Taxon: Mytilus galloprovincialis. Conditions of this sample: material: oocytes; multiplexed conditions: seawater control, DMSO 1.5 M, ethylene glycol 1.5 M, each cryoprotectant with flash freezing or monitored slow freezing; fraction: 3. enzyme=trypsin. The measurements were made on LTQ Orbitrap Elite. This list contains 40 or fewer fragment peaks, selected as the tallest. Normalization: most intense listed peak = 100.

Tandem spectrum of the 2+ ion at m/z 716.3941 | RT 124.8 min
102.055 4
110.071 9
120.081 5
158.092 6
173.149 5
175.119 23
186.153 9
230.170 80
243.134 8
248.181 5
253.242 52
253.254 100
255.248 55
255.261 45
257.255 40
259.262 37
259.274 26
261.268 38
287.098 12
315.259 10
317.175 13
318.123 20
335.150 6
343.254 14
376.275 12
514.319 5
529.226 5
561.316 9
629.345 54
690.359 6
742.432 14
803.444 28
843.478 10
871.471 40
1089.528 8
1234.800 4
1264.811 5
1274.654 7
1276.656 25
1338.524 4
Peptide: [TMT6plex]-LGNDIELIC[Carbamidomethyl]R
Certainty: 0.99
PTMs: a TMT 6/10/11-plex tag on the N-terminus and carbamidomethylation on C9
Monoisotopic mass: 1430.7754 Da
Precursor mass error: -1.3 ppm
Cleavages seen: 7 of 9
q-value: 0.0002
Protein: Eukaryotic translation initiation factor 3 subunit D (MGAL_10B036759, A0A8B6EC57)
Protein positions: 366-375
Order not shown by the fragments: G2-N3
Labelled peaks: y1 (175.119); y2 (335.150); y4 (561.316); y5 (690.359); y6 (803.444); y9 (1089.528); b1 (343.254); b3 (514.319); b4 (629.345); b5 (742.432); b6 (871.471); y1-NH3 (158.092); y2-NH3 (318.123); a1 (315.259); a6 (843.478); int. GND (287.098); Imm-E (102.055); cleaved tag (230.170)